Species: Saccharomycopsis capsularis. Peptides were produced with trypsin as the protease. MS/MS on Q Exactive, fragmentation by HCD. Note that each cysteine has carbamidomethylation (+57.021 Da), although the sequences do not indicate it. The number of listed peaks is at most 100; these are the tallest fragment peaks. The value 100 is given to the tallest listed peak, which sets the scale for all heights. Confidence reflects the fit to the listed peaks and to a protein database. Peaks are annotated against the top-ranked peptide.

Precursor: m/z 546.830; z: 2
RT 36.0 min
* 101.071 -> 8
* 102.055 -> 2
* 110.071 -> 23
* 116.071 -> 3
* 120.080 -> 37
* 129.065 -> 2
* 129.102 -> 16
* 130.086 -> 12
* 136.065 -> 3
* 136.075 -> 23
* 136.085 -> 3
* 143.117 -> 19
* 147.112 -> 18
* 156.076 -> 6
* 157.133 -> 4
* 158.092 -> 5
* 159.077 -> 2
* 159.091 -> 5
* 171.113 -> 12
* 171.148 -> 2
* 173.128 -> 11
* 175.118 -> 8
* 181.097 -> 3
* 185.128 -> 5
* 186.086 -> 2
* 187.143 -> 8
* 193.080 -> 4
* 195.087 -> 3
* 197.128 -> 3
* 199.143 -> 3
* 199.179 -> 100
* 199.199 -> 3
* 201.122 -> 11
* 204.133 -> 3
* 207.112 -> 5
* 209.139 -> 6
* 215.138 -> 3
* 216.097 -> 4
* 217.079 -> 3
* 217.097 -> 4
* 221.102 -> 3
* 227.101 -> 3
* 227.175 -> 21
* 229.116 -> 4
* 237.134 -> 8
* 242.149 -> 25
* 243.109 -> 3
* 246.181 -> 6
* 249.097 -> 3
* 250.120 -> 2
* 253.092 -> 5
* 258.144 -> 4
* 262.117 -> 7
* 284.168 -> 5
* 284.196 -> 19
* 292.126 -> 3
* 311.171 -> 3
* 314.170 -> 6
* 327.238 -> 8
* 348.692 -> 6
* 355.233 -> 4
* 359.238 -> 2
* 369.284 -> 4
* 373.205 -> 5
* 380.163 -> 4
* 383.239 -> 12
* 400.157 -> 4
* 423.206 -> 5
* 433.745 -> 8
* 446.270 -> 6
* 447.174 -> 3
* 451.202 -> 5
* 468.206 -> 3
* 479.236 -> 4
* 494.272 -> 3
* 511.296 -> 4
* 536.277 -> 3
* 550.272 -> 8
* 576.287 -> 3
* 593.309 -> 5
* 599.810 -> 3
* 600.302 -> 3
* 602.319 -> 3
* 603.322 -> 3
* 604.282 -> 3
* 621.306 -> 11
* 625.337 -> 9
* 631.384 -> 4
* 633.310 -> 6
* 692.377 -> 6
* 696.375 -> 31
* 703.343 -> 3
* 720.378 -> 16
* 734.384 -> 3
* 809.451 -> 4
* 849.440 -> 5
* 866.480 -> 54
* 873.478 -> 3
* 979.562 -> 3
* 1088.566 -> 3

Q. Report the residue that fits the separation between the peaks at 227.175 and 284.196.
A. For a gap of 57.021, the match is glycine (G), with residue mass 57.021.

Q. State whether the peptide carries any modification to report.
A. None to report.

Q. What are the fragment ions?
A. 199.179 (a2); 866.480 (y8); 696.375 (y6); 242.149 (internal GIA); 110.071 (immonium H); 227.175 (b2); 143.117 (internal IG-CO); 284.196 (b3); 147.112 (y1); 129.102 (y1-H2O); 383.239 (y3); 171.113 (internal IG); 130.086 (y1-NH3); 625.337 (y5); 433.745 (y8²⁺); 237.134 (internal HV); 101.071 (immonium Q); 209.139 (internal HV-CO); 246.181 (y2); 348.692 (y6²⁺); 185.128 (internal IA); 451.202 (internal ANQH); 158.092 (internal AN-CO); 355.233 (internal IGIA); 380.163 (internal NQH); 479.236 (internal NQHV); 511.296 (y4); 809.451 (y7); 157.133 (internal IA-CO); 494.272 (y4-NH3); 979.562 (y9); 243.109 (internal NQ); 186.086 (internal AN)

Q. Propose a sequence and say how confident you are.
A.
1. IIGIANQHVK [0.99]

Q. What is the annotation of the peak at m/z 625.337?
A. m/z: 625.337 | Ion: y5 | Description: the last 5 residues (NQHVK), charge 1+

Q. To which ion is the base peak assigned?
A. m/z 199.179, ion a2, the first 2 residues (II), charge 1+, minus CO.